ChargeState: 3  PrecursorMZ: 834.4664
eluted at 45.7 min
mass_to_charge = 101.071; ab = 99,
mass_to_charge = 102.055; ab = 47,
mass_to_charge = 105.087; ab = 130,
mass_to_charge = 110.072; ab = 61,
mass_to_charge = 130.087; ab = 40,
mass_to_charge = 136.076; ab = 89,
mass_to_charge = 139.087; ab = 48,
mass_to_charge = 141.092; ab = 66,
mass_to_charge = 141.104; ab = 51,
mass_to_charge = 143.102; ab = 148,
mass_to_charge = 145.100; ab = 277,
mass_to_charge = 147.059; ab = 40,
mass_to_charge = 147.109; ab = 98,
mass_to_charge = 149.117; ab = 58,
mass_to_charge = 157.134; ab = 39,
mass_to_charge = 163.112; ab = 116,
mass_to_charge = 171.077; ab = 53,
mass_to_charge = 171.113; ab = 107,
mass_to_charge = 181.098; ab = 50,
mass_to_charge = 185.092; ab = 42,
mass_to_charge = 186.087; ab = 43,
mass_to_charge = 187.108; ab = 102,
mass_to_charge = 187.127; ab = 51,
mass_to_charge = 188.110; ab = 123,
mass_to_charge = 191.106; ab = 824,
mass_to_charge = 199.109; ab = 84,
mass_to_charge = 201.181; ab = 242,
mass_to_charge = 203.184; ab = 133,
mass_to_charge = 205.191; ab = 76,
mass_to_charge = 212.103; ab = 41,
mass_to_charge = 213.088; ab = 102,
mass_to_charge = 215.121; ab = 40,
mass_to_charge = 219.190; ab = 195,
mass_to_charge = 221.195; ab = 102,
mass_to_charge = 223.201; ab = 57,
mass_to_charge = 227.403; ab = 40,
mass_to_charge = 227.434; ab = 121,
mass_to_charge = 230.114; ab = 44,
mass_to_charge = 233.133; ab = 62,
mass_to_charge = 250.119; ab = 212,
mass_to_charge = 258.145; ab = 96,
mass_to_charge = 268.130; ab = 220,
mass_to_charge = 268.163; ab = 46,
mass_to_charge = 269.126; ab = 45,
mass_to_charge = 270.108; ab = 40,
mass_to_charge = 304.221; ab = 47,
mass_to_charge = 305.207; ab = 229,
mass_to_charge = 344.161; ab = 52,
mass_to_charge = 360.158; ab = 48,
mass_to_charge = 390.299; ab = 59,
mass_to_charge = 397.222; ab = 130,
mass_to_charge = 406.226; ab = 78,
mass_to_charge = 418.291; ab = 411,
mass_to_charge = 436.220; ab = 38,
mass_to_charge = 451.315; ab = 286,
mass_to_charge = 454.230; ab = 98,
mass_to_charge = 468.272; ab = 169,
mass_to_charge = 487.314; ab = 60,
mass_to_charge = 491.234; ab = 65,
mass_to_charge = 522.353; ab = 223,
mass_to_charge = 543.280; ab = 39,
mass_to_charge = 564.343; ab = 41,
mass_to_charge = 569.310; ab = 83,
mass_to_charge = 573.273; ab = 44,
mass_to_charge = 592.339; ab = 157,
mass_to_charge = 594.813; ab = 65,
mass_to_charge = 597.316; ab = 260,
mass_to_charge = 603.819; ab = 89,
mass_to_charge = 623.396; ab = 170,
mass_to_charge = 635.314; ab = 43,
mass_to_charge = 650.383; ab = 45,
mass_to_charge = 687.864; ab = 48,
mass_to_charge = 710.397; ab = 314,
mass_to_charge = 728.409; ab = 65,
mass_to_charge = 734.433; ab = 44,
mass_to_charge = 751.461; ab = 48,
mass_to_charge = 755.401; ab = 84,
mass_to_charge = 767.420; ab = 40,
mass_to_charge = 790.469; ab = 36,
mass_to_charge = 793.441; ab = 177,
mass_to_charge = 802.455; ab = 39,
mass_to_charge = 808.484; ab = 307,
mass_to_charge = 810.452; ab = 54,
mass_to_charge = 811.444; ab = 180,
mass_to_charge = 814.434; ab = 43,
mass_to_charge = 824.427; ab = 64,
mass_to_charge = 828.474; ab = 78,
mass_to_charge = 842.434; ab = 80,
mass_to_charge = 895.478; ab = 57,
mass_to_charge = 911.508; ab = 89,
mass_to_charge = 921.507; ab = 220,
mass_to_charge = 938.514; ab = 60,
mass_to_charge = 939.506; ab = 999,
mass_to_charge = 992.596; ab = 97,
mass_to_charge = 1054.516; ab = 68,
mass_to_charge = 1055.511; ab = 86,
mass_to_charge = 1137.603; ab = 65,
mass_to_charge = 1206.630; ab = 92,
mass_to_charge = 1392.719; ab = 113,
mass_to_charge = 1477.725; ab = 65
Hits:
- [iTRAQ8plex]-YELTQPTSVSVALGQTAK[iTRAQ8plex] (secure, 99%)
Molecular formula: C97[13C]14H185N27[15N]2O35; Theoretical neutral mass: 2500.3998 Da; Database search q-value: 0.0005; Observed mass: 2500.377 Da; Specificity: one end was not made by the enzyme; Order not fixed by the main ion series: P6-T7, S8-V11, A12-L13
Fragment annotation: {"y1": 451.315, "y2": 522.353, "y3": 623.396, "y4": 751.461, "y5": 808.484, "y7": 992.596, "b1": 468.272, "b2": 597.316, "b3": 710.397, "b4": 811.444, "b5": 939.506, "b7": 1137.603, "y4-NH3": 734.433, "y5-H2O": 790.469, "b4-H2O": 793.441, "b8-H2O": 1206.630, "b10-H2O": 1392.719, "a5": 911.508, "parent-H2O(3+)": 828.474, "SVA internal": 258.145, "imm(Q)": 101.071, "imm(E)": 102.055, "imm(Y)": 136.076}

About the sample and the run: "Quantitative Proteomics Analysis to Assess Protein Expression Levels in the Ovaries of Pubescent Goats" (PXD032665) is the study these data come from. Species of origin: Capra hircus. Sample details: strain: Anhui white goat; material: ovary; itraq mix: prepubertal and pubertal ovaries. The peptides come from proteins digested with trypsin. The instrument in this experiment was Q Exactive HF.